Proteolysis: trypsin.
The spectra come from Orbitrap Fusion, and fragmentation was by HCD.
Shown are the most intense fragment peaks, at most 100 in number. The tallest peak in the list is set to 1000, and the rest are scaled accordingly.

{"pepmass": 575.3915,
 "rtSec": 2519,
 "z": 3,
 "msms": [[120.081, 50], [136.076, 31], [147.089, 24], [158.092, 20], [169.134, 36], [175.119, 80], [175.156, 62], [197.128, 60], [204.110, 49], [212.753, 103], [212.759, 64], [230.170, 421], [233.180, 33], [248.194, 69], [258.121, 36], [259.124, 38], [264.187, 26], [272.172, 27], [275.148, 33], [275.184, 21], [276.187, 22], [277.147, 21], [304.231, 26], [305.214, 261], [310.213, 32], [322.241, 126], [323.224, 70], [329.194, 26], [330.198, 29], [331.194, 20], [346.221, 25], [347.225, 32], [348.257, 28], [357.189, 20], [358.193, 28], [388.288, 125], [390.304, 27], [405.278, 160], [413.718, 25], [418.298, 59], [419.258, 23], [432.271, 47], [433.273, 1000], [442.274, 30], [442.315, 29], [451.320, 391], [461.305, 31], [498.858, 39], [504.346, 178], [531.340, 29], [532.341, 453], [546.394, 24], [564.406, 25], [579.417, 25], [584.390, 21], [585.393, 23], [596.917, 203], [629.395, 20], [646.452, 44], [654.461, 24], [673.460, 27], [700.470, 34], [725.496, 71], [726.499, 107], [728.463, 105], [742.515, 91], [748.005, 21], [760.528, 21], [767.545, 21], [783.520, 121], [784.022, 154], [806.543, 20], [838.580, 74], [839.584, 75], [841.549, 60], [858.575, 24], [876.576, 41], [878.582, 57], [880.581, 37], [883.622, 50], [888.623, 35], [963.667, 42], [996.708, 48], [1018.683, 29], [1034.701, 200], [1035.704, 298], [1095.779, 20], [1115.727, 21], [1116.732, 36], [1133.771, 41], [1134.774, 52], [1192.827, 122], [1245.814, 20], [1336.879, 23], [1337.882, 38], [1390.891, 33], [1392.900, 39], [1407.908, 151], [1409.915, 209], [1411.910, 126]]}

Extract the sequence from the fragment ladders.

The precursor at m/z 575.3915, charge 3+, has a neutral mass of 1723.153 Da.

y series, read from the C-terminus, starting from water plus a proton (19.018):
y1 451.320: +432.302 = K(+304.21)
y2 883.622: +432.302 = K(+304.21)
y3 996.708: +113.086 = L/I
y4 1095.779: +99.071 = V
y5 1192.827: +97.048 = P
How far from the last y ion to MH+? 531.33 = a gap that may be A + R, or L/I + N, or Q + V, after taking off the terminal +304.21 (this step gives no order)

Series: b; read from: N-terminus; start: a proton (1.007):
b1 433.273: +432.266 = Q with the terminal +304.21
b2 532.341: +99.068 = V
b3 629.395: +97.054 = P
b4 728.463: +99.068 = V
b5 841.549: +113.086 = L/I
Remaining mass between the last b ion and MH+ - H2O: 864.60 = tentatively K(+304.21) + K(+304.21)

The peptide [+304.2071]-QVPVLK[+304.2071]K[+304.2071] is the match, with a theoretical mass of 1723.154 Da. Caveat: nothing in these steps tells L from I.

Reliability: confident, 99%
Peaks accounted for: 451.320 is y1, 883.622 is y2, 442.315 is y2²⁺, 996.708 is y3, 498.858 is y3²⁺, 1095.779 is y4, 1192.827 is y5, 596.917 is y5²⁺, 646.452 is y6²⁺, 433.273 is b1, 532.341 is b2, 629.395 is b3, 728.463 is b4, 841.549 is b5, 405.278 is a1, 504.346 is a2, 700.470 is a4, 310.213 is internal PVL, 742.515 is internal PVLK[+304.2071], 305.214 is intact tag